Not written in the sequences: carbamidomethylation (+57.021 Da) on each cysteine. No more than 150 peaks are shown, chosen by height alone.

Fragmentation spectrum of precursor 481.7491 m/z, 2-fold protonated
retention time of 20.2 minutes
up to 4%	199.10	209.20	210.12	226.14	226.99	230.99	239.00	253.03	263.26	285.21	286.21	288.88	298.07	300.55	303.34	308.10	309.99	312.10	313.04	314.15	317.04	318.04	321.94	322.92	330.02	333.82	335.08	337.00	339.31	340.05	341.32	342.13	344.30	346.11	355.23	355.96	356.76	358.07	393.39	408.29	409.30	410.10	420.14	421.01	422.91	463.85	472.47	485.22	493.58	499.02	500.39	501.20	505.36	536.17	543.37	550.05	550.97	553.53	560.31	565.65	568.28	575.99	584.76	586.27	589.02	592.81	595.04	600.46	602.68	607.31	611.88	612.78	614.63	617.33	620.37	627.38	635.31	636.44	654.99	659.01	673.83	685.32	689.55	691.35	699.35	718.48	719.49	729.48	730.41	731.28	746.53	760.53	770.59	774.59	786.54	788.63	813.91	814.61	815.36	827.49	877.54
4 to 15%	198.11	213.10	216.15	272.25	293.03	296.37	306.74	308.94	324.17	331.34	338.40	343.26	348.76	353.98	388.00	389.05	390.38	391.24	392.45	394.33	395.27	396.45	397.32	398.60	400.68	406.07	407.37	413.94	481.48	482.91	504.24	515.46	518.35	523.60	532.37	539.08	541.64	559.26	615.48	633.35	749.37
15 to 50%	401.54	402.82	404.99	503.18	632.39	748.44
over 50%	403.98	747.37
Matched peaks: 403.98 [y3], 503.18 [y4], 632.39 [y5], 747.37 [y6], 216.15 [b2], 331.34 [b3], 559.26 [b5], 198.11 [b2-H2O], 314.15 [b3-NH3], 404.99 [y3 isotope], 504.24 [y4 isotope], 560.31 [b5 isotope], 633.35 [y5 isotope], 748.44 [y6 isotope]
Likeliest peptide: SKDEVTQR
Certainty: 0.99
Elemental formula: C38H67N13O16 | Theoretical neutral mass: 961.4829 Da | Mass error: +0.8 ppm | Share of listed intensity explained: 39% | Cleavages seen: 4 of 7 | From protein: Uncharacterized protein (B9G79_09460, A0A1Z3N8I8) | Protein positions: 67-74 | Protein's organism: Bdellovibrio bacteriovorus | Precursor neutral mass: 961.484 Da

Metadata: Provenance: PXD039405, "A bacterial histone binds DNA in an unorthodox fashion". Conditions of this sample: organism: Bdellovibrio bacteriovorus; material: cells; extract: sucrose gradient top fraction (soluble cytosolic proteins); method: LTQ Orbitrap Velos, CID, 120 min stepped gradient. Peptides were generated by digestion with trypsin. How were the ions fragmented? By CID. Low-resolution MS/MS; allow 0.5 m/z on fragment masses.